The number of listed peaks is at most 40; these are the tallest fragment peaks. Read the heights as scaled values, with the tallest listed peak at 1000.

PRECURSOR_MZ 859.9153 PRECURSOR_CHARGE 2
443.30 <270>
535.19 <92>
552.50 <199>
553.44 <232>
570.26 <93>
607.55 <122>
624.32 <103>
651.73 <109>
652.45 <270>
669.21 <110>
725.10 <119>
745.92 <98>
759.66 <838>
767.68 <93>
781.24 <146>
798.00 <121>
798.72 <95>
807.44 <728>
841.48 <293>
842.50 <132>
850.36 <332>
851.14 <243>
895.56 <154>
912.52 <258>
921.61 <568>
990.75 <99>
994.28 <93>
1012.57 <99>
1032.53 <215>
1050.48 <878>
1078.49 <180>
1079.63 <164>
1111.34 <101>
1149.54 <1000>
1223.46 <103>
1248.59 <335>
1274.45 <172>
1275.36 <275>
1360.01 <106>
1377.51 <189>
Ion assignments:
m/z 443.30: a5
m/z 553.44: b6-NH3
m/z 570.26: b6
m/z 652.45: b7-NH3
m/z 669.21: b7
m/z 767.68: y14++
m/z 781.24: b8-NH3
m/z 807.44: y7
m/z 895.56: b9-NH3
m/z 912.52: b9
m/z 921.61: y8
m/z 1032.53: y9-H2O
m/z 1050.48: y9
m/z 1149.54: y10
m/z 1223.46: b12
m/z 1248.59: y11
m/z 1377.51: y12
Best candidate: ANGVEVVENPDVDSFK
Confidence: almost certain
Modifications: none; Chemical formula: C74H115N19O28; Monoisotopic mass: 1717.8159 Da; Share of listed intensity explained: 57%; Cleavages seen: 8 of 15; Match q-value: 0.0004; From protein: 2,3-diketo-L-gulonate-binding periplasmic protein YiaO (yiaO_2, A0A136WDZ7); Position in protein: 300-315; Organism: Anaerotignum neopropionicum; Order not shown by the fragments: A1-N2, G3-V4, P10-V12, D13-K16

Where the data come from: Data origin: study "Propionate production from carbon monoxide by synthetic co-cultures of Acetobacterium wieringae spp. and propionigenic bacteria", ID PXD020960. The study's record names Acetobacterium wieringae and Anaerotignum neopropionicum DSM 3847. Sample details: strain: Acetobacterium wieringae strain JM + Anaerotignum neopropionicum DSM 3847; material: cell pellet; treatment: carbon monoxide with 20 mM acetate; medium: basal medium with 1 mM formate, 0.1 g/L yeast extract, 20 mM acetate, CO/N2/CO2 (50:30:20) headspace; time: day 15; extract: SDS lysate, in-gel trypsin digest; fraction: gel slice 2. The peptides come from proteins digested with trypsin. Mass spectrometer: LTQ Orbitrap. Fragmentation method: CID. The fragment scans are low resolution (about ±0.5 m/z).